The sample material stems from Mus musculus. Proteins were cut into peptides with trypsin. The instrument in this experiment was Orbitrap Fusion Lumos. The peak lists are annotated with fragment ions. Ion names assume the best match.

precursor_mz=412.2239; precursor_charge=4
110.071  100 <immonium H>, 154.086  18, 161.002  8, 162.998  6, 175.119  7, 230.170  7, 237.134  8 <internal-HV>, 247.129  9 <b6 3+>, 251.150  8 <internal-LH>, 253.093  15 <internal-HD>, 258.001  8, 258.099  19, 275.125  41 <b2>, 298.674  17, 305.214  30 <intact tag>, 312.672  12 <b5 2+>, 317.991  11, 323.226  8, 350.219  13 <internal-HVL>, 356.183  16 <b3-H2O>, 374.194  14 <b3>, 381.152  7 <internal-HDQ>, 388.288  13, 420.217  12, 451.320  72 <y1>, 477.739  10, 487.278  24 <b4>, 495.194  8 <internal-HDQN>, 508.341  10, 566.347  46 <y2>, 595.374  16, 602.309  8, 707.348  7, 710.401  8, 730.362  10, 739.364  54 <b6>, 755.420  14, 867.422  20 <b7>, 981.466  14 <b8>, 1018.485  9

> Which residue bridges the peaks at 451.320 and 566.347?
With a residue mass of 115.027, aspartate (D) matches the gap of 115.027.

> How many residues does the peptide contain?
It contains 11 residues.

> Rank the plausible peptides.
HHVLHDQNVDK(tmtpro) (confidence 0.99)

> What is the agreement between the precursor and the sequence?
Calc. m/z 412.2237, error +0.5 ppm.

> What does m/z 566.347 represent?
Ion y2 is the peak at m/z 566.347: the last 2 residues (DK), charge 1+.

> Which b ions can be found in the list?
b2, b3, b4, b5, b6, b7 and b8.